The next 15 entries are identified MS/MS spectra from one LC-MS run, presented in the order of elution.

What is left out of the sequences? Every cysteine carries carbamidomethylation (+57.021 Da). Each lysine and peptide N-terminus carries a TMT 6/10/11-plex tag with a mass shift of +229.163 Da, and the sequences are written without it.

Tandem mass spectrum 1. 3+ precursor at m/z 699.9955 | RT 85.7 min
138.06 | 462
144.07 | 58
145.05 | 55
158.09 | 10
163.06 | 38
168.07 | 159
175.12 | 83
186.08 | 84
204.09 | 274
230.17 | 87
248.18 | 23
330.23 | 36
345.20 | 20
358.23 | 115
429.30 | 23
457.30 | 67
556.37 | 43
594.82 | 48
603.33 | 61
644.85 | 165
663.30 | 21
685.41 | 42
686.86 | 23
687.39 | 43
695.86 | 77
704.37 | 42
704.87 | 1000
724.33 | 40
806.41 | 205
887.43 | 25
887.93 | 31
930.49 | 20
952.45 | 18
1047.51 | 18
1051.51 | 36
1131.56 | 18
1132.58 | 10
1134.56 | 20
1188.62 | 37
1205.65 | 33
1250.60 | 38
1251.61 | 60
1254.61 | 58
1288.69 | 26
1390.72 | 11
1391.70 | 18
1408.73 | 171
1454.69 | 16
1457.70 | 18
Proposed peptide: QVVEN(+892.32)MTR
Confidence: high
Close rivals: -
Interpreted peaks: ox HexNAc fragment = 138.06, ox HexNAc fragment = 144.07, y1-NH3 = 158.09, ox HexNAc-2H2O = 168.07, y1 = 175.12, ox HexNAc-H2O = 186.08, ox HexNAc = 204.09, intact tag = 230.17, a1 = 330.23, b1 = 358.23, a2 = 429.30, b2 = 457.30, b3 = 556.37, Y0++ = 603.33, b4 = 685.41, Y1++ = 704.87, Y2++ = 806.41, Y3++ = 887.43, Y3++ M+1 = 887.93, b6 = 930.49, Y0 = 1205.65, Y1 = 1408.73

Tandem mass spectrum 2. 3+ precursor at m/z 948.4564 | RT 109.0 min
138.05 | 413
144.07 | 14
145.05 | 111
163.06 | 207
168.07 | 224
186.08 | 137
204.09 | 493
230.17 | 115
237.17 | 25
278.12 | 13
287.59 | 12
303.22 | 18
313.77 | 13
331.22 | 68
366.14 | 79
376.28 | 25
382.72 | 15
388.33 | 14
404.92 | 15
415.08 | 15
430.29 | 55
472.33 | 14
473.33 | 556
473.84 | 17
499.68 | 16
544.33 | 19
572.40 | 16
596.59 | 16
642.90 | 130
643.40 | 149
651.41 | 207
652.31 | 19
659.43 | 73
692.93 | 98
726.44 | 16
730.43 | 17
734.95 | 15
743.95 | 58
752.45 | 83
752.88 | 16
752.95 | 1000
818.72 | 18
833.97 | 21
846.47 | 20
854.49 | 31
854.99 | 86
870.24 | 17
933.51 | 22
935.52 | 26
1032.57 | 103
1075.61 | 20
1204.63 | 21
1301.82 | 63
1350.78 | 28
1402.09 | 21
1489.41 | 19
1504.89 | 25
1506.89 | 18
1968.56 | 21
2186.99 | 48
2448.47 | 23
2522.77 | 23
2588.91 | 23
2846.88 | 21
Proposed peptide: TVN(+1540.53)VSVPK via the M+1 peak
Confidence: high
Close rivals: -
Interpreted peaks: ox HexNAc fragment = 138.05, ox HexNAc fragment = 144.07, ox HexNAc-2H2O = 168.07, ox HexNAc-H2O = 186.08, ox HexNAc = 204.09, intact tag = 230.17, y2++ = 237.17, a1 = 303.22, b1 = 331.22, ox HexHexNAc = 366.14, y1 = 376.28, b2 = 430.29, y2 = 473.33, b3 = 544.33, y3 = 572.40, b4 = 643.40, Y0++ = 651.41, y4 = 659.43, b5 = 730.43, Y1++ = 752.95, Y2++ = 854.49, Y2++ M+1 = 854.99, Y3++ = 935.52, Y0 = 1301.82, Y1 = 1504.89

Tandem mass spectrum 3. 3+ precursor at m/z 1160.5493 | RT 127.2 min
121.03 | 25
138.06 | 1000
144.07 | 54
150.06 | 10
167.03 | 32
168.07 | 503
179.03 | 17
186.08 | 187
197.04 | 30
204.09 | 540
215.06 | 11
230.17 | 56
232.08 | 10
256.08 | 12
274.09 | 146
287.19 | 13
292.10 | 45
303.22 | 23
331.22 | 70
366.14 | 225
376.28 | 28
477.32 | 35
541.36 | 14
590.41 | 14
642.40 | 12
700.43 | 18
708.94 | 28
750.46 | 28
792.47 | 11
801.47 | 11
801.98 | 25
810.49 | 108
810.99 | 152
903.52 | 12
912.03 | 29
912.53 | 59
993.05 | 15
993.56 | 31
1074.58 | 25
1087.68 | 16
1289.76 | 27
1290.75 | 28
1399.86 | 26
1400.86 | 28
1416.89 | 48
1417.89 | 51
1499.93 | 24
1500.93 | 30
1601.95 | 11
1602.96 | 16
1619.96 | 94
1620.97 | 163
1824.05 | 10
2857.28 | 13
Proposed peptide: TPLTANITK with an N-glycan of about 2061 Da, composition not settled, taking the precursor as the M+2 isotope peak
Confidence: high
Close rivals: -
Interpreted peaks: ox HexNAc fragment = 138.06, ox HexNAc fragment = 144.07, ox HexNAc-2H2O = 168.07, ox HexNAc-H2O = 186.08, ox HexNAc = 204.09, intact tag = 230.17, y3-NH3++ = 287.19, a1 = 303.22, b1 = 331.22, ox HexHexNAc = 366.14, y1 = 376.28, y2 = 477.32, b3 = 541.36, y3 = 590.41, b4 = 642.40, Y0++ = 708.94, Y1++ = 810.49, Y1++ M+1 = 810.99, Y2++ = 912.03, Y2++ M+1 = 912.53, Y3++ = 993.05, Y3++ M+1 = 993.56, Y0 = 1416.89, Y0 M+1 = 1417.89, Y1 = 1619.96, Y1 M+1 = 1620.97

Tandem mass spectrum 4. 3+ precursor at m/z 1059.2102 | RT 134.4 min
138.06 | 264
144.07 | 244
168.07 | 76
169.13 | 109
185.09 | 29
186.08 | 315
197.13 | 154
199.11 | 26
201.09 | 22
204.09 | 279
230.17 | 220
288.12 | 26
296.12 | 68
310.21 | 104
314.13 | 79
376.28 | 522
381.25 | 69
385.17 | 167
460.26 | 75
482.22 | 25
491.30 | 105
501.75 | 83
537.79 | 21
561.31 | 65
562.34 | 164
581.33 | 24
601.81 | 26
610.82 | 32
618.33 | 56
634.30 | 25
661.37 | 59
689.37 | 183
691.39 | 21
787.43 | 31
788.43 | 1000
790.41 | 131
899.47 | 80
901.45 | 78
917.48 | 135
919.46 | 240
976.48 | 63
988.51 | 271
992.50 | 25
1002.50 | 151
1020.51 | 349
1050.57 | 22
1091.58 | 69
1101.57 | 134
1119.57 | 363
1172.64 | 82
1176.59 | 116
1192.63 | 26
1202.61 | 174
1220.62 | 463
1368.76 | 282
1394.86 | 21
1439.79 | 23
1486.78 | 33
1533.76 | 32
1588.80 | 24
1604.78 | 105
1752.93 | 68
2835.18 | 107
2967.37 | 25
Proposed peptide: TETGATETVTPSEAPVLAAEPEADK and O-linked sugar of composition HexNAc1 (+203.079 Da), position not fixed by the fragments
Confidence: high
Close rivals: -
Interpreted peaks: ox HexNAc fragment = 138.06, ox HexNAc fragment = 144.07, ox HexNAc-2H2O = 168.07, PV-CO internal = 169.13, PS internal = 185.09, ox HexNAc-H2O = 186.08, PV internal = 197.13, TP internal = 199.11, EA internal = 201.09, ox HexNAc = 204.09, intact tag = 230.17, ETG internal = 288.12, PSE-H2O internal = 296.12, PVL internal = 310.21, PSE internal = 314.13, y1 = 376.28, APVL internal = 381.25, PSEA internal = 385.17, b2 = 460.26, PSEAP internal = 482.22, y2 = 491.30, b3 = 561.31, y3 = 562.34, PVLAAE internal = 581.33, b4 = 618.33, a5 = 661.37, b5 = 689.37, y4 = 691.39, y5 = 788.43, b6 = 790.41, y6-H2O = 899.47, b7-H2O = 901.45, y6 = 917.48, b7 = 919.46, y7 = 988.51, a8 = 992.50, b8-H2O = 1002.50, b8 = 1020.51, a9 = 1091.58, b9-H2O = 1101.57, b9 = 1119.57, y9 = 1172.64, b10-H2O = 1202.61, b10 = 1220.62, y11 = 1368.76, y12 = 1439.79, Y0++ = 1486.78, b13 = 1533.76, b14 = 1604.78, y15 = 1752.93

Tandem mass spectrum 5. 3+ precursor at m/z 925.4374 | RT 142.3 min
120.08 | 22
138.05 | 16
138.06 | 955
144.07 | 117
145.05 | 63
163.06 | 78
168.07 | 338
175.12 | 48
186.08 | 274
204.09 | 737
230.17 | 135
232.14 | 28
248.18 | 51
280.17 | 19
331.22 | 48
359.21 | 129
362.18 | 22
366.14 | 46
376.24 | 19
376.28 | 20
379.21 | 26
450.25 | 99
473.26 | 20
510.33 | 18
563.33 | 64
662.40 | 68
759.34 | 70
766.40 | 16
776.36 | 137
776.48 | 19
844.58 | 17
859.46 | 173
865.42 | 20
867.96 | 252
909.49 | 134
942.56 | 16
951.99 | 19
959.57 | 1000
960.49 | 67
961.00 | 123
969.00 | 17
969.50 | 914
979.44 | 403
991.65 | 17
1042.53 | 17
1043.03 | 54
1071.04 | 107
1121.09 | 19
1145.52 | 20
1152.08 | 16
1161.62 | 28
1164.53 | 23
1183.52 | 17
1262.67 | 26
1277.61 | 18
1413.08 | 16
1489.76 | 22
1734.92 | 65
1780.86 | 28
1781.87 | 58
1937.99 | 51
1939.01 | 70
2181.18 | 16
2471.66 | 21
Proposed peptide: EN(+1038.38)TSDPSLVIAFGR via the M+1 peak
Confidence: high
Close rivals: -
Interpreted peaks: immonium F = 120.08, ox HexNAc fragment = 138.06, ox HexNAc fragment = 144.07, ox HexNAc-2H2O = 168.07, y1 = 175.12, ox HexNAc-H2O = 186.08, ox HexNAc = 204.09, intact tag = 230.17, y2 = 232.14, a1 = 331.22, b1 = 359.21, y3-NH3 = 362.18, ox HexHexNAc = 366.14, y3 = 379.21, y4 = 450.25, b2 = 473.26, PSLVI internal = 510.33, y5 = 563.33, y6 = 662.40, b5-NH3 = 759.34, b5 = 776.36, Y0++ = 867.96, y9 = 959.57, Y1++ = 969.50, Y1+Fuc++ = 1042.53, Y1+Fuc++ M+1 = 1043.03, Y2++ = 1071.04, y11 = 1161.62, y12 = 1262.67, Y0 = 1734.92, Y1 = 1937.99, Y1 M+1 = 1939.01

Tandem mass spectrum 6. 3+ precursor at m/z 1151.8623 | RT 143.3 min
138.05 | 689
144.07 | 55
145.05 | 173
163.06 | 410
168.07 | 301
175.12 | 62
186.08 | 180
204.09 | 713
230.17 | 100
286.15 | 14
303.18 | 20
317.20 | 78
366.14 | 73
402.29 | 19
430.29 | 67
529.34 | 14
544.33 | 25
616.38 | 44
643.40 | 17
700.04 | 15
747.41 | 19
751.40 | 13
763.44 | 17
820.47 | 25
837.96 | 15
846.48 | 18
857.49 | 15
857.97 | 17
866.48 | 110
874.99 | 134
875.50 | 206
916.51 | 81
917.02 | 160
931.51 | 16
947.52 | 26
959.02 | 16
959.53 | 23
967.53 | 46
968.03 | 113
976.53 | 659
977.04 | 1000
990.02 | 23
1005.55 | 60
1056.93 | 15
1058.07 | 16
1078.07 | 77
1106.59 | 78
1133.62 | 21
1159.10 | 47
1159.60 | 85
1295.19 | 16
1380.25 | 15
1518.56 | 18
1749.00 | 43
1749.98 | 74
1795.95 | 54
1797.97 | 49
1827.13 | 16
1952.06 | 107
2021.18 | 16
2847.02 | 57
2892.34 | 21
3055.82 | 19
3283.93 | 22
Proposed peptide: SIN(+1702.58)VTGQGFSLIQR via the M+2 peak
Confidence: high
Close rivals: -
Interpreted peaks: ox HexNAc fragment = 138.05, ox HexNAc fragment = 144.07, ox HexNAc-2H2O = 168.07, y1 = 175.12, ox HexNAc-H2O = 186.08, ox HexNAc = 204.09, intact tag = 230.17, y2-NH3 = 286.15, y2 = 303.18, b1 = 317.20, ox HexHexNAc = 366.14, a2 = 402.29, b2 = 430.29, y4 = 529.34, b3 = 544.33, y5 = 616.38, b4 = 643.40, y6 = 763.44, y7 = 820.47, Y0++ = 874.99, Y0++ M+1 = 875.50, Y1++ = 976.53, Y1++ M+1 = 977.04, y9 = 1005.55, Y2++ = 1078.07, y10 = 1106.59, b9 = 1133.62, Y3++ = 1159.10, Y3++ M+1 = 1159.60, Y0 = 1749.00, Y1 = 1952.06

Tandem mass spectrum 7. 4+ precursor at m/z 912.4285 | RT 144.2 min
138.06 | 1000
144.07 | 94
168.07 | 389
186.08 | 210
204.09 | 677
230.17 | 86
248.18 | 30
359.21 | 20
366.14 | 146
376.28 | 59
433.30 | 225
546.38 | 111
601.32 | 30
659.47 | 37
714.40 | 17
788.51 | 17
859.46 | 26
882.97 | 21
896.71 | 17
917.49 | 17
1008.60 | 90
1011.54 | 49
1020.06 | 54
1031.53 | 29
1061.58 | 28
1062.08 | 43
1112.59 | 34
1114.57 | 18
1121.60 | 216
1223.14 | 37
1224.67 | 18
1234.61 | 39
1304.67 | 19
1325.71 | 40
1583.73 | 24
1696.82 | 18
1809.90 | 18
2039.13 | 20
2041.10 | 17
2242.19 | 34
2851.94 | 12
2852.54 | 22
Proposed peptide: EAGNITTDGYEILGK with an N-glycan of about 1607 Da, composition not settled, taking the precursor as the M+1 isotope peak
Confidence: high
Close rivals: -
Interpreted peaks: ox HexNAc fragment = 138.06, ox HexNAc fragment = 144.07, ox HexNAc-2H2O = 168.07, ox HexNAc-H2O = 186.08, ox HexNAc = 204.09, intact tag = 230.17, b1 = 359.21, ox HexHexNAc = 366.14, y1 = 376.28, y2 = 433.30, y3 = 546.38, b4 = 601.32, y4 = 659.47, b5 = 714.40, y5 = 788.51, y7 = 1008.60, Y0++ = 1020.06, b8 = 1031.53, Y1++ = 1121.60, Y2++ = 1223.14, y9 = 1224.67, y10 = 1325.71, Y0 = 2039.13, Y1 = 2242.19

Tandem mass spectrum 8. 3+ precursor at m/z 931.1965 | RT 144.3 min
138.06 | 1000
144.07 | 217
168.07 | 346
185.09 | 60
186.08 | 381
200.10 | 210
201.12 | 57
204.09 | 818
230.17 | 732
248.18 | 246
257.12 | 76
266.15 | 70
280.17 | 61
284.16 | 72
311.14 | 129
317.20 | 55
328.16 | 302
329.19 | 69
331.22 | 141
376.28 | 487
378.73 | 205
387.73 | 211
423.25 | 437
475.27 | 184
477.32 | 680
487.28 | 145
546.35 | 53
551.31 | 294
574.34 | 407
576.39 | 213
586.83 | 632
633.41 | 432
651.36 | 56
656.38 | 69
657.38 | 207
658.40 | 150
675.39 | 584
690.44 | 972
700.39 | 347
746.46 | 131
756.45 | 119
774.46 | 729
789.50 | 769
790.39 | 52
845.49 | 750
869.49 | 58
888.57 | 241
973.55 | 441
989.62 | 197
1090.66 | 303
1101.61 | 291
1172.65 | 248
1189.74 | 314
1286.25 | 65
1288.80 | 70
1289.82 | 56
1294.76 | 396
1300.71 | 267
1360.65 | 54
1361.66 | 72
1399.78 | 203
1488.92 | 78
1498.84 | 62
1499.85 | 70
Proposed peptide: SGTVTVAQQAQVVTTVVGGVTK, carrying O-linked sugar of composition HexNAc1 (+203.079 Da) at an undetermined site
Confidence: high
Close rivals: -
Interpreted peaks: ox HexNAc fragment = 138.06, ox HexNAc fragment = 144.07, ox HexNAc-2H2O = 168.07, ox HexNAc-H2O = 186.08, AQ internal = 200.10, TV internal = 201.12, ox HexNAc = 204.09, intact tag = 230.17, QQ internal = 257.12, b1 = 317.20, AQQ internal = 328.16, y1 = 376.28, b3 = 475.27, y2 = 477.32, a4 = 546.35, b4 = 574.34, y3 = 576.39, y4 = 633.41, b5-H2O = 657.38, b5 = 675.39, y5 = 690.44, a6 = 746.46, b6-H2O = 756.45, b6 = 774.46, y6 = 789.50, b7 = 845.49, y7 = 888.57, b8 = 973.55, y8 = 989.62, y9 = 1090.66, b9 = 1101.61, b10 = 1172.65, y10 = 1189.74, y11 = 1288.80, Y0++ = 1294.76, b11 = 1300.71, b12 = 1399.78, b13 = 1498.84, b13 M+1 = 1499.85

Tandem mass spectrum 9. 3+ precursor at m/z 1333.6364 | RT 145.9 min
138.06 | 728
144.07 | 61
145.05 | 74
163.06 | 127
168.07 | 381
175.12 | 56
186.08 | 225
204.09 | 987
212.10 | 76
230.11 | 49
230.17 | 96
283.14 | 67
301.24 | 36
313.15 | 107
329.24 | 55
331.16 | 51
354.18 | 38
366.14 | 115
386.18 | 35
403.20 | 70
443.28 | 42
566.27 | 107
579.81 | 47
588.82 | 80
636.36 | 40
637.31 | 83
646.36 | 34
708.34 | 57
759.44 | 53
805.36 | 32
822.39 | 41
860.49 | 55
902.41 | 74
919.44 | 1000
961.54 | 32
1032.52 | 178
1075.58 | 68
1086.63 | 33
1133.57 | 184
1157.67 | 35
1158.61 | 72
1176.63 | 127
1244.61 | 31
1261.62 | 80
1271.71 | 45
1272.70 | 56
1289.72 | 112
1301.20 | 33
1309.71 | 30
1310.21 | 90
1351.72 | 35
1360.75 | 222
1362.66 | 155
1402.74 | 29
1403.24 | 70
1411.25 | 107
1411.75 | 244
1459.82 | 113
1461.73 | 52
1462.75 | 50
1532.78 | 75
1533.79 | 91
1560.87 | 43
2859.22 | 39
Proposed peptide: VN(+1378.48)LTTNTIAVTQTLPNAAYNNR via the M+2 peak
Confidence: high
Close rivals: -
Interpreted peaks: ox HexNAc fragment = 138.06, ox HexNAc fragment = 144.07, ox HexNAc-2H2O = 168.07, y1 = 175.12, ox HexNAc-H2O = 186.08, ox HexNAc = 204.09, PN internal = 212.10, TQ internal = 230.11, intact tag = 230.17, PNA internal = 283.14, a1 = 301.24, TQT-H2O internal = 313.15, b1 = 329.24, TQT internal = 331.16, PNAA internal = 354.18, ox HexHexNAc = 366.14, y3-NH3 = 386.18, y3 = 403.20, b2 = 443.28, y4 = 566.27, y5 = 637.31, y6 = 708.34, y7-NH3 = 805.36, y7 = 822.39, y8-NH3 = 902.41, y8 = 919.44, y9 = 1032.52, b8 = 1086.63, y10 = 1133.57, b9 = 1157.67, y11-NH3 = 1244.61, y11 = 1261.62, Y0++ = 1309.71, Y0++ M+1 = 1310.21, y12 = 1362.66, Y1++ = 1411.25, Y1++ M+1 = 1411.75, y14 = 1532.78, y14 M+1 = 1533.79

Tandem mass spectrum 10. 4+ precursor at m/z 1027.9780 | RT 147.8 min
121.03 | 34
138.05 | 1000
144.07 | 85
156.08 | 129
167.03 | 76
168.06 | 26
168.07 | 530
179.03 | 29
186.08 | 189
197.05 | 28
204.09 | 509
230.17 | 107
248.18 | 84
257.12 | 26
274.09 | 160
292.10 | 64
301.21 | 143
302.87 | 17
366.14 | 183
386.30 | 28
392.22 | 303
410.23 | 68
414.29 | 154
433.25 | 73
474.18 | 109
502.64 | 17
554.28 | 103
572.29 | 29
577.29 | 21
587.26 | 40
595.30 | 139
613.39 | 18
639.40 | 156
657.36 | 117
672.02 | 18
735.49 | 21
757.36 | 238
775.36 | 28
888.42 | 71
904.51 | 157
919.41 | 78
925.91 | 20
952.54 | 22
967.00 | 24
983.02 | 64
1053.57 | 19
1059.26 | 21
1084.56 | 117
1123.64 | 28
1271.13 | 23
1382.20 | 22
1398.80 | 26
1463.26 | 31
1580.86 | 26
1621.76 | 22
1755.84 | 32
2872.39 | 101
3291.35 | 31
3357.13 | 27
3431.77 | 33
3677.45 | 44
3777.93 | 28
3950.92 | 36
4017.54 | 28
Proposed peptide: ALPQPQNVTSLLGCTH, glycosylated (about 2143 Da of glycan, composition uncertain), taking the precursor as the M+1 isotope peak
Confidence: high
Close rivals: -
Interpreted peaks: ox HexNAc fragment = 138.05, ox HexNAc fragment = 144.07, y1 = 156.08, ox HexNAc-2H2O = 168.07, ox HexNAc-H2O = 186.08, ox HexNAc = 204.09, intact tag = 230.17, y2 = 257.12, b1 = 301.21, ox HexHexNAc = 366.14, a2 = 386.30, b2 = 414.29, y4 = 474.18, y5 = 587.26, b4 = 639.40, y8 = 888.42, Y0++ = 983.02, Y1++ = 1084.56

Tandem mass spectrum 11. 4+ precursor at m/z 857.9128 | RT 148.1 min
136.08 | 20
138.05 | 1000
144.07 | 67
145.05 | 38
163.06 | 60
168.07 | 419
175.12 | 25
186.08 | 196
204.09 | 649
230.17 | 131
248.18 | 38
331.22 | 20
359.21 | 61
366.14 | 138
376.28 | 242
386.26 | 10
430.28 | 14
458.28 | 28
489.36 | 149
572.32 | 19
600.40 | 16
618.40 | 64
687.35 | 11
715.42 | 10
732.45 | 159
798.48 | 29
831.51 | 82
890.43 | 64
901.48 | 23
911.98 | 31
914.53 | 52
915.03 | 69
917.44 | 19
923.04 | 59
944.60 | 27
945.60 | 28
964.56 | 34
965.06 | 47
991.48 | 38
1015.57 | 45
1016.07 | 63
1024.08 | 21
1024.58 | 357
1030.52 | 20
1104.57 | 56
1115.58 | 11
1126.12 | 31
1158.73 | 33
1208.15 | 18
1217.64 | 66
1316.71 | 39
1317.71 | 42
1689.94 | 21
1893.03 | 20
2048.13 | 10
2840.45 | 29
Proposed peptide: EVN(+1581.56)DTLLVNELK via the M+2 peak
Confidence: high
Close rivals: -
Interpreted peaks: ox HexNAc fragment = 138.05, ox HexNAc fragment = 144.07, ox HexNAc-2H2O = 168.07, ox HexNAc-H2O = 186.08, ox HexNAc = 204.09, intact tag = 230.17, a1 = 331.22, b1 = 359.21, ox HexHexNAc = 366.14, y1 = 376.28, a2 = 430.28, b2 = 458.28, y2 = 489.36, b3 = 572.32, y3-H2O = 600.40, y3 = 618.40, b4 = 687.35, y4-NH3 = 715.42, y4 = 732.45, y5 = 831.51, b6 = 901.48, Y0++ = 923.04, y6 = 944.60, y6 M+1 = 945.60, Y1++ = 1024.58, Y2++ = 1126.12, y8 = 1158.73

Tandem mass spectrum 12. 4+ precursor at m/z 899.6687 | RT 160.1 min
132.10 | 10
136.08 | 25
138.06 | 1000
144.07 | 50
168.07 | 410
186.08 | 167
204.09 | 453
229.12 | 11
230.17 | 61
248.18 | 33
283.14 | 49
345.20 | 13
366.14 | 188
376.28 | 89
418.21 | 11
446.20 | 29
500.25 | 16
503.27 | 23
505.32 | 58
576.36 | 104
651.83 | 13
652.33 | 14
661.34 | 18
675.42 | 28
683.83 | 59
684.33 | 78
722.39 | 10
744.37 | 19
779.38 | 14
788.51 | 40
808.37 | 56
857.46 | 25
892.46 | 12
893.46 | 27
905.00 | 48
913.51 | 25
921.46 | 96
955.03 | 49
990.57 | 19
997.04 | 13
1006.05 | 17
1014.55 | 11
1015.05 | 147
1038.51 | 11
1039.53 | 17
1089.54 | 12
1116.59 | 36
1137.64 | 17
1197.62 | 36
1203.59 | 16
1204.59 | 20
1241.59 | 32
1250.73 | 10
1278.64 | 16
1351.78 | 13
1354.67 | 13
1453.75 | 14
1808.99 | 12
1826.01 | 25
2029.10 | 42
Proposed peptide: NMTLFSDLVAEK carrying about 1769 Da of N-glycan of unsettled composition, taking the precursor as the M+1 isotope peak
Confidence: high
Close rivals: -
Interpreted peaks: ox HexNAc fragment = 138.06, ox HexNAc fragment = 144.07, ox HexNAc-2H2O = 168.07, ox HexNAc-H2O = 186.08, ox HexNAc = 204.09, DL internal = 229.12, intact tag = 230.17, ox HexHexNAc = 366.14, y1 = 376.28, y2 = 505.32, y3 = 576.36, y4 = 675.42, y5 = 788.51, Y0++ = 913.51, y7 = 990.57, Y1++ = 1015.05, b7 = 1038.51, Y2++ = 1116.59, y8 = 1137.64, Y3++ = 1197.62, y9 = 1250.73, Y4++ = 1278.64, y10 = 1351.78, Y0 = 1826.01, Y1 = 2029.10

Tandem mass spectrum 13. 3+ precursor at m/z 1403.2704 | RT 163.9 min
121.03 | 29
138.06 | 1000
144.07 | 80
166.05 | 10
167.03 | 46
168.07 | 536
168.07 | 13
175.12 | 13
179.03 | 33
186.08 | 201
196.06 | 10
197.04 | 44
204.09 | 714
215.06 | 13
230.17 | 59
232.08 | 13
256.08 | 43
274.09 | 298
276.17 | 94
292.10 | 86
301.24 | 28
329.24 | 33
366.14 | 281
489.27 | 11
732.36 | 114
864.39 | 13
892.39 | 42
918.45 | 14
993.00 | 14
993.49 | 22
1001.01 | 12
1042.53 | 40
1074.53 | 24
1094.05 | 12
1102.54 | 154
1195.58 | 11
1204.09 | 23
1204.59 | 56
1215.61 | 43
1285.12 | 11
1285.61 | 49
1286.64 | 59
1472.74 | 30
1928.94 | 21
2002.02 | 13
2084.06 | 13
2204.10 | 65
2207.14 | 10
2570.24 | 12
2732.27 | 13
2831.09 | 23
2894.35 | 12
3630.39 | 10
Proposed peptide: VCQDCPLLAPLN(+2204.77)DTR via the M+2 peak
Confidence: high
Close rivals: -
Interpreted peaks: ox HexNAc fragment = 138.06, ox HexNAc fragment = 144.07, ox HexNAc-2H2O = 168.07, y1 = 175.12, ox HexNAc-H2O = 186.08, ox HexNAc = 204.09, intact tag = 230.17, ox NeuAc-H2O = 274.09, y2 = 276.17, ox NeuAc = 292.10, a1 = 301.24, b1 = 329.24, ox HexHexNAc = 366.14, b2 = 489.27, b4 = 732.36, a5 = 864.39, b5 = 892.39, Y0++ = 1001.01, Y1++ = 1102.54, Y2++ = 1204.09, Y2++ M+1 = 1204.59, b8 = 1215.61, Y3++ = 1285.12, Y3++ M+1 = 1285.61, b9 = 1286.64, Y1 = 2204.10

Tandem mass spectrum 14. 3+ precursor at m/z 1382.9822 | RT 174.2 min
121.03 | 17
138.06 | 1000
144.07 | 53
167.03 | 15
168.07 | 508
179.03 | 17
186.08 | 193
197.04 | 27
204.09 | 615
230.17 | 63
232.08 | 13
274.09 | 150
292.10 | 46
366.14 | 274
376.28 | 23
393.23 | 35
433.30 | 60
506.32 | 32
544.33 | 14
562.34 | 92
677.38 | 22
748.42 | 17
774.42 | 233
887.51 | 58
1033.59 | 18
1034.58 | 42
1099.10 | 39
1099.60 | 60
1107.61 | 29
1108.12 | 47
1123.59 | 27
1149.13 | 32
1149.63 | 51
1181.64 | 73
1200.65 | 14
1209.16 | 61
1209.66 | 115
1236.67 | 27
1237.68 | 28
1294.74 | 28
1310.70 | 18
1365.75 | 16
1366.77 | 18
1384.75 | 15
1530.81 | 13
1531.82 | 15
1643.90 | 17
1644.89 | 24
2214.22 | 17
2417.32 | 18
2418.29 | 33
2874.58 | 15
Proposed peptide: YLGNATAIFFLPDEGK with an N-glycan of about 1931 Da, composition not settled, taking the precursor as the M+2 isotope peak
Confidence: high
Close rivals: -
Interpreted peaks: ox HexNAc fragment = 138.06, ox HexNAc fragment = 144.07, ox HexNAc-2H2O = 168.07, ox HexNAc-H2O = 186.08, ox HexNAc = 204.09, intact tag = 230.17, ox HexHexNAc = 366.14, y1 = 376.28, b1 = 393.23, y2 = 433.30, b2 = 506.32, y3-H2O = 544.33, y3 = 562.34, b4 = 677.38, b5 = 748.42, y5 = 774.42, y6 = 887.51, b8 = 1033.59, y7 = 1034.58, Y0++ = 1107.61, Y0++ M+1 = 1108.12, y8 = 1181.64, Y1++ = 1209.16, Y1++ M+1 = 1209.66, y9 = 1294.74, b10-NH3 = 1310.70, y10 = 1365.75, y10 M+1 = 1366.77, Y0 = 2214.22, Y1 = 2417.32

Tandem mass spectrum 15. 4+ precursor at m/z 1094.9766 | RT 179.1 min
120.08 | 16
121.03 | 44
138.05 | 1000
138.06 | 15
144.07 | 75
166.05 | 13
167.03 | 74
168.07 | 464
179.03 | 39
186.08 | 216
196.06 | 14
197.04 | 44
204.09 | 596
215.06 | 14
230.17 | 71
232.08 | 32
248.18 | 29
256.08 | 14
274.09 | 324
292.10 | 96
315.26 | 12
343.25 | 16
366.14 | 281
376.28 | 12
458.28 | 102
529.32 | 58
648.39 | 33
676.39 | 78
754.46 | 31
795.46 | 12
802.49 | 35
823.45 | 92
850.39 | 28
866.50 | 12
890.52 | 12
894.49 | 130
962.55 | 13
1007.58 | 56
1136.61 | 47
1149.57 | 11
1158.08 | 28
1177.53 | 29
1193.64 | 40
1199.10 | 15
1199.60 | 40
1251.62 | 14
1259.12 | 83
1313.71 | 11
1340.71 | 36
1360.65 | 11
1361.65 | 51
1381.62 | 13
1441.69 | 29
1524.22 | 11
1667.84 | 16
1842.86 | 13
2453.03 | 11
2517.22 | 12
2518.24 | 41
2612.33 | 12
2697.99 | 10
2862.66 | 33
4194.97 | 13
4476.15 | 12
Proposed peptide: LDAFFALEGFPTEPNSSSR carrying about 2061 Da of N-glycan of unsettled composition, taking the precursor as the M+2 isotope peak
Confidence: high
Close rivals: -
Interpreted peaks: immonium F = 120.08, ox HexNAc fragment = 138.05, ox HexNAc fragment = 144.07, ox HexNAc-2H2O = 168.07, ox HexNAc-H2O = 186.08, ox HexNAc = 204.09, intact tag = 230.17, a1 = 315.26, b1 = 343.25, ox HexHexNAc = 366.14, b2 = 458.28, b3 = 529.32, a4 = 648.39, b4 = 676.39, a5 = 795.46, b5 = 823.45, a6 = 866.50, b6 = 894.49, b7 = 1007.58, b8 = 1136.61, b9 = 1193.64, Y1++ = 1259.12, b10 = 1340.71, Y2++ = 1360.65, Y3++ = 1441.69, b13 = 1667.84, Y1 = 2517.22

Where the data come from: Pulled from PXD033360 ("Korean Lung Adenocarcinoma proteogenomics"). Species of origin: Homo sapiens. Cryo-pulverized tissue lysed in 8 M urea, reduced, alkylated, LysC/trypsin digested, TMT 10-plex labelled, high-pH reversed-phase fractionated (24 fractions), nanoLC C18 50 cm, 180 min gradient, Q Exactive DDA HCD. Conditions of this sample: material: lung tissue; clinical group: never-smoker lung adenocarcinoma without EGFR or ALK alteration; extract: tryptic peptides, high-pH reversed-phase fraction, global proteome; fraction: 3. Proteins were cut into peptides with trypsin. How were the spectra acquired? On Q Exactive, using HCD.